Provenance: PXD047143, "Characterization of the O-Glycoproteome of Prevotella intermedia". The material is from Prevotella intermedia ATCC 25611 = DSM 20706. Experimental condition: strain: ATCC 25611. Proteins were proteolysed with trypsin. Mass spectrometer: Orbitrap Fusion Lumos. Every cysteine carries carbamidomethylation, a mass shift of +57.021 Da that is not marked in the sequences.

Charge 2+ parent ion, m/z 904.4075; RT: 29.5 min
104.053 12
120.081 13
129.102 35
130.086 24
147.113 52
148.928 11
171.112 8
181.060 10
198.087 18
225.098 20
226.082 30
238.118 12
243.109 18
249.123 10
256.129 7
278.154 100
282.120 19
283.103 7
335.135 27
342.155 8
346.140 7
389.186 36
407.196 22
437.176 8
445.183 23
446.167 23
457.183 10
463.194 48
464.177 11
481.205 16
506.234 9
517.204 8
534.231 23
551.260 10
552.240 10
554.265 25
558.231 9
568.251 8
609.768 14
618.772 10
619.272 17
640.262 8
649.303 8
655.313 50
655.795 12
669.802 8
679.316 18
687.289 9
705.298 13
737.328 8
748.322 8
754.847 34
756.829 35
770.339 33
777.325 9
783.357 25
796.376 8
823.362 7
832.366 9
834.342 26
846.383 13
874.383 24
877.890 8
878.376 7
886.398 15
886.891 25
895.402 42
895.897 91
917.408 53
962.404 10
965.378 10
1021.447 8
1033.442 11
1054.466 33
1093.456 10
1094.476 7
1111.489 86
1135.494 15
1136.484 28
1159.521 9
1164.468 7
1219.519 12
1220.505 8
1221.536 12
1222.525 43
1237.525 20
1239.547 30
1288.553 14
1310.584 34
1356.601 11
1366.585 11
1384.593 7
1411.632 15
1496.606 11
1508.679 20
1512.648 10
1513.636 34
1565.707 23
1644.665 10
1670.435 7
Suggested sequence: QNGPTAQGHFDTFEMK
Certainty: confident, 99%
Modified residues: none | Elemental formula: C78H114N22O26S | Precursor error: +0.5 ppm | Intensity explained: 71% | Order not fixed by the main ion series: Q1-N2
Interpreted peaks: imm(M) at 104.053 | imm(F) at 120.081 | y1-H2O at 129.102 | y1-NH3 at 130.086 | y1 at 147.113 | b2-H2O at 225.098 | b2-NH3 at 226.082 | int(GPT-H2O) at 238.118 | b2 at 243.109 | int(TF) at 249.123 | int(GPT) at 256.129 | y2 at 278.154 | b3-H2O at 282.120 | b3-NH3 at 283.103 | int(GHF) at 342.155 | y3-H2O at 389.186 | y3 at 407.196 | int(GHFD) at 457.183 | b5-NH3 at 481.205 | b6-H2O at 551.260 | b6-NH3 at 552.240 | y4 at 554.265 | b11-H2O++ at 568.251 | b12-H2O++ at 618.772 | b12-NH3++ at 619.272 | y5 at 655.313 | y11++ at 655.795 | b7-H2O at 679.316 | b8-NH3 at 737.328 | y13++ at 754.847 | b14-H2O++ at 756.829 | y6 at 770.339 | y14++ at 783.357 | b9-NH3 at 874.383 | parent-H2O++ at 895.402 | parent-NH3++ at 895.897 | y7 at 917.408 | b10-NH3 at 1021.447 | y8 at 1054.466 | y9 at 1111.489 | b11-H2O at 1135.494 | b11-NH3 at 1136.484 | y10-H2O at 1221.536 | y10-NH3 at 1222.525 | b12-NH3 at 1237.525 | y10 at 1239.547 | y11 at 1310.584 | b13-NH3 at 1384.593 | y12 at 1411.632 | y13 at 1508.679 | b14-H2O at 1512.648 | b14-NH3 at 1513.636 | y14 at 1565.707 | b15-NH3 at 1644.665